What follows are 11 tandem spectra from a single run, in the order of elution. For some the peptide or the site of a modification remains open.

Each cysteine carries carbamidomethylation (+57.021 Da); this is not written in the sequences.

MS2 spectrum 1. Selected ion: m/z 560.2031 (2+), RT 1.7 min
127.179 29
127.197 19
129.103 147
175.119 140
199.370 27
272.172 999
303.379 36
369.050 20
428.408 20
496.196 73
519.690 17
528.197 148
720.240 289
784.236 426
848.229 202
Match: none found
Observed mass: 1118.392 Da

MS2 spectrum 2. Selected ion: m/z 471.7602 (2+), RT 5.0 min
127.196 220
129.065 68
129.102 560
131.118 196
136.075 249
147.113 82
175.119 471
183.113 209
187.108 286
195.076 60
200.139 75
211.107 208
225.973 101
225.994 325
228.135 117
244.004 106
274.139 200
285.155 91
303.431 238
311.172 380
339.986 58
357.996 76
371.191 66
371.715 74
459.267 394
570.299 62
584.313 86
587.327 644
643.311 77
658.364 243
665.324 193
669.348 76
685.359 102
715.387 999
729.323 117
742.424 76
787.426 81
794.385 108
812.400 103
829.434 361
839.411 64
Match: unknown
Observed mass: 941.506 Da

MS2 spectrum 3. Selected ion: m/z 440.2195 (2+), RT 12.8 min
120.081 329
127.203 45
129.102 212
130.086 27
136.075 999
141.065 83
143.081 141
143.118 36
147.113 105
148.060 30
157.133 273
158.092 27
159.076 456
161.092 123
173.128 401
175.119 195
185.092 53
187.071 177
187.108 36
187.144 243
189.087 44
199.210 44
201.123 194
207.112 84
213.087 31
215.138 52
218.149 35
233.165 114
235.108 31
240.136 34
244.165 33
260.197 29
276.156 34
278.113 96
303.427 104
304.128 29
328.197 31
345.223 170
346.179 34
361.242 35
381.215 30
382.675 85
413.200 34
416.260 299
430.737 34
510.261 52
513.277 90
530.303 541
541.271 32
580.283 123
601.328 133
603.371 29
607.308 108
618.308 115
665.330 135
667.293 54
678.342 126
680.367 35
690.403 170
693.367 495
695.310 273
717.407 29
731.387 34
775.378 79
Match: DAYNAGIR
How sure: probable, 90%
Mods: none
Formula: C37H58N12O13
Monoisotopic mass: 878.4246 Da
Observed mass: 878.424 Da
Peak labels: 136.075 -> imm Y | 158.092 -> y1-NH3 | 159.076 -> a2 | 175.119 -> y1 | 187.071 -> b2 | 207.112 -> internal AY-CO | 235.108 -> internal AY | 278.113 -> internal YN | 328.197 -> y3-NH3 | 345.223 -> y3 | 416.260 -> y4 | 513.277 -> y5-NH3 | 530.303 -> y5 | 693.367 -> y6

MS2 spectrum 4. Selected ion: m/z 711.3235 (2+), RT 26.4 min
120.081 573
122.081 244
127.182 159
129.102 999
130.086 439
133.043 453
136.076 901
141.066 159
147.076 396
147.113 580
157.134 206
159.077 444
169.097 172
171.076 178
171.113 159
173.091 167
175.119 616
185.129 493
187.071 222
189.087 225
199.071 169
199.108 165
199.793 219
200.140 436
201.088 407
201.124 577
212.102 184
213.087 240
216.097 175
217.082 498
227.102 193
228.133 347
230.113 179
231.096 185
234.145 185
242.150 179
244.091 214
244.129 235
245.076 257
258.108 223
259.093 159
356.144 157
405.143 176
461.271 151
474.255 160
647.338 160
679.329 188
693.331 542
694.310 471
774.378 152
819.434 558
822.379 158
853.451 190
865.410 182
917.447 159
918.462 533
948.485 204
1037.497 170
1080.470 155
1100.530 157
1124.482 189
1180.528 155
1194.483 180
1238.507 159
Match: no confident match
Observed mass: 1420.632 Da

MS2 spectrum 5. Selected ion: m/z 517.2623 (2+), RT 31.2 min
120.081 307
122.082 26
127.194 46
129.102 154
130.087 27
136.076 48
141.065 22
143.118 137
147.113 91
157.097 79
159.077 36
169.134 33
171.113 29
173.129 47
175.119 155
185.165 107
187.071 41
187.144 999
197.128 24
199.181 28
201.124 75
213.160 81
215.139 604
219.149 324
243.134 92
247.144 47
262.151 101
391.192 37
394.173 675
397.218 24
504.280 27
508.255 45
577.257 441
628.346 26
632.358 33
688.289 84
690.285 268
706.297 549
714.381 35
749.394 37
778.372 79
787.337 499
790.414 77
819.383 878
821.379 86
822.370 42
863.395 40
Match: TLLEGEESR
How sure: probable, 90%
Mods: none
Formula: C42H72N12O18
Monoisotopic mass: 1032.5088 Da
Observed mass: 1032.510 Da
Peak labels: 159.077 -> internal EG-CO | 175.119 -> y1 | 187.071 -> internal EG | 187.144 -> a2 | 197.128 -> b2-H2O | 215.139 -> b2 | 243.134 -> internal LE | 262.151 -> y2 | 391.192 -> y3 | 508.255 -> prec-H2O++ | 577.257 -> y5 | 688.289 -> y6-H2O | 706.297 -> y6 | 819.383 -> y7

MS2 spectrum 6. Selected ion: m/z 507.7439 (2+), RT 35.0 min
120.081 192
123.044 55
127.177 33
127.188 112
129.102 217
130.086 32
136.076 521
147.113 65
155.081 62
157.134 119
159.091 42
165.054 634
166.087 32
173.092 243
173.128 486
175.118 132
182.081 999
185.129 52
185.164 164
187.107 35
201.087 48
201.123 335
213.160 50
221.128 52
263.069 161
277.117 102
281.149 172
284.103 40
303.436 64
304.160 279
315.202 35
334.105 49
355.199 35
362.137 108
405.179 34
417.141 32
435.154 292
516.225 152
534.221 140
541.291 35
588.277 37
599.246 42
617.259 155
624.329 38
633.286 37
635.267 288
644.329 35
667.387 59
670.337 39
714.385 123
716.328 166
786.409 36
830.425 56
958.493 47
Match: no confident match
Observed mass: 1013.473 Da

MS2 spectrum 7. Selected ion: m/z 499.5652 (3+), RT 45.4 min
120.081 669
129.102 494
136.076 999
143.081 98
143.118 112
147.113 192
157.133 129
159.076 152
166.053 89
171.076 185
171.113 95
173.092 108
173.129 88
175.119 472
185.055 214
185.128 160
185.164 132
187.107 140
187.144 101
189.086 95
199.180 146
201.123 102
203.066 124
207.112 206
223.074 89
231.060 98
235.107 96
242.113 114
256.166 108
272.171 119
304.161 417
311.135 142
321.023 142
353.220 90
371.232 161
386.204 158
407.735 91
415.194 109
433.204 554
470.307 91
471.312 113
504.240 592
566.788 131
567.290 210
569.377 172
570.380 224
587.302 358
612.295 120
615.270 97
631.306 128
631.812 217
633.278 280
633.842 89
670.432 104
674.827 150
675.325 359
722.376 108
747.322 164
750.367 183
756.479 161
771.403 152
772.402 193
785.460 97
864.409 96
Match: no confident match
Observed mass: 1495.674 Da

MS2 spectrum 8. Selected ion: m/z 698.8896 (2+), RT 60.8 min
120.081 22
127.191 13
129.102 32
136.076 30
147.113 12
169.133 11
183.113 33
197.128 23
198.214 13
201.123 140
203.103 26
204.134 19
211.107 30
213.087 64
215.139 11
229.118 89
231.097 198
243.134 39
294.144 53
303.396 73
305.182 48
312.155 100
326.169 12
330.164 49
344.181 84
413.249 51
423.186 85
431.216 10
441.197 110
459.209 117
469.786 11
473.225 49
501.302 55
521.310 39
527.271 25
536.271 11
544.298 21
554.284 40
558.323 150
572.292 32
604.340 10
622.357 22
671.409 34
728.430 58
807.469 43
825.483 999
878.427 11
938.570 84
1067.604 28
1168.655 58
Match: ISEEIERHQKK
How sure: outside chance, 25%
Observed mass: 1395.765 Da
Peak labels: 129.102 -> y1-H2O | 147.113 -> y1 | 183.113 -> b2-H2O | 201.123 -> b2 | 215.139 -> internal EI-CO | 243.134 -> internal EI | 312.155 -> b3-H2O | 330.164 -> b3 | 431.216 -> a4 | 441.197 -> b4-H2O | 459.209 -> b4 | 469.786 -> y7++ | 544.298 -> a5 | 554.284 -> b5-H2O | 572.292 -> b5 | 807.469 -> y6-H2O | 825.483 -> y6 | 938.570 -> y7 | 1067.604 -> y8

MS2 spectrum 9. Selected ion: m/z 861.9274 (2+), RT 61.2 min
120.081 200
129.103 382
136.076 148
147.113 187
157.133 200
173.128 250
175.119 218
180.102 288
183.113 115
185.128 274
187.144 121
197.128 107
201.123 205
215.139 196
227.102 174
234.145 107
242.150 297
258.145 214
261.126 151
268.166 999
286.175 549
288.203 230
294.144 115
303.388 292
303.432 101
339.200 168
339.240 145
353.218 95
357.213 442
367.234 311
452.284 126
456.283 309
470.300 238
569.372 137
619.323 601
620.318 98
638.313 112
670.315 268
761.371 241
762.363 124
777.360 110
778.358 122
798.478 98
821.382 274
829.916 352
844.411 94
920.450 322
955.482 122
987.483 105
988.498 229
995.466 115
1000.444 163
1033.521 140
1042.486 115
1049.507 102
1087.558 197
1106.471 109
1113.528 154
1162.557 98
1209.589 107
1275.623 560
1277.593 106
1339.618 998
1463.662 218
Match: no reliable match
Observed mass: 1721.840 Da

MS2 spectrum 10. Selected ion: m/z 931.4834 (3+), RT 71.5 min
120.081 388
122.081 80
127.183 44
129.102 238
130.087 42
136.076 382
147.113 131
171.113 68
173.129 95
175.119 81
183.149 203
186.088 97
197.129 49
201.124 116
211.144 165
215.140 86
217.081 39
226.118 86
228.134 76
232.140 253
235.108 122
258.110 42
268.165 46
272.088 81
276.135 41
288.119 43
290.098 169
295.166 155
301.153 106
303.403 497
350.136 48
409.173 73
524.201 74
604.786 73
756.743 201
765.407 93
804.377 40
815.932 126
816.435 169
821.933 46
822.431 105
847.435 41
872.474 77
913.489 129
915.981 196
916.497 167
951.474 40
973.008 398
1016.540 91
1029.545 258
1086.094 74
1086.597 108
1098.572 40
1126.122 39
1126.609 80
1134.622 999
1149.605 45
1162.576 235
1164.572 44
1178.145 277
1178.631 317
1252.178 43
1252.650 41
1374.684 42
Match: no confident match
Observed mass: 2791.428 Da

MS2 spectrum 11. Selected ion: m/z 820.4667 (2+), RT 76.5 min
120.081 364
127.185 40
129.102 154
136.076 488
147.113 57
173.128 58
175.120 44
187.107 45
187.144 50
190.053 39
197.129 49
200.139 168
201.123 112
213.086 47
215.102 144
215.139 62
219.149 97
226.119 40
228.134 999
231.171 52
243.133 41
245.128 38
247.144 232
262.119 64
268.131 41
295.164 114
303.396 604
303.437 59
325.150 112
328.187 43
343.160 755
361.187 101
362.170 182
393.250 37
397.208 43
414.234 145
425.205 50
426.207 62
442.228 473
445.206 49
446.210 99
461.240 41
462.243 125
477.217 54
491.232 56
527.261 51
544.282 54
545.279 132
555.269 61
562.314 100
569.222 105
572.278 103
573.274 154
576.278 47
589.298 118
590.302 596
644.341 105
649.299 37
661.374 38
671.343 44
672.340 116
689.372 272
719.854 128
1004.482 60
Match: not identified
Observed mass: 1638.919 Da

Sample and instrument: The specimen is from Stylophora pistillata. Conditions of this sample: material: whole body tissue; treatment: seawater pCO2 ~480 ppm (control); time: 62 days; medium: seawater at 28 C; method: Q Exactive HF, label-free. Enzymatic digestion was performed using trypsin. The spectra were recorded with HCD fragmentation.